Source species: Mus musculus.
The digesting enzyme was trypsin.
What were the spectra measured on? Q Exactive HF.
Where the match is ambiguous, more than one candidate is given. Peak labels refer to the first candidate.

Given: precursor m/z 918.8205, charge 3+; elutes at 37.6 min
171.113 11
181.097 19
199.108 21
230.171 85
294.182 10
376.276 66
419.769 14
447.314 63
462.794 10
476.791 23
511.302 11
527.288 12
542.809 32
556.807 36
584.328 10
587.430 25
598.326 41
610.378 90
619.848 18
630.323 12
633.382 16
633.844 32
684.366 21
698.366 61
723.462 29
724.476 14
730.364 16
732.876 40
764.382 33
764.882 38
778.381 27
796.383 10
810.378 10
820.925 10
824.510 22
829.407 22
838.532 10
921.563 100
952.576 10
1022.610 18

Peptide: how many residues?
Residues: 17.

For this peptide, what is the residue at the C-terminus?
Lysine [K].

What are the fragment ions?
171.113	int(TP-28)
181.097	int(TP-18)
199.108	int(TP)
230.171	tag ion
376.276	y1
419.769	b3^2
447.314	y2
476.791	b4^2
556.807	b5^2
587.430	b1
610.378	y3
630.323	b6^2
723.462	y4
730.364	b8^2
810.378	b9^2
824.510	y5
838.532	b3
921.563	y6
952.576	b4
1022.610	y7

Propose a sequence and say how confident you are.
* [+229.1629]-K[+229.1629]HNNC[+57.0215]M[+15.9949]AEC[+57.0215]LTPTIYAK[+229.1629] 0.99

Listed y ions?
y1, y2, y3, y4, y5, y6 and y7.

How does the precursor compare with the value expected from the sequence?
The mass error is +4.5 ppm, as the calculated m/z is 918.8163.

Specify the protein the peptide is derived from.
Creatine kinase S-type, mitochondrial (Ckmt2, Q6P8J7), residues 59 to 75.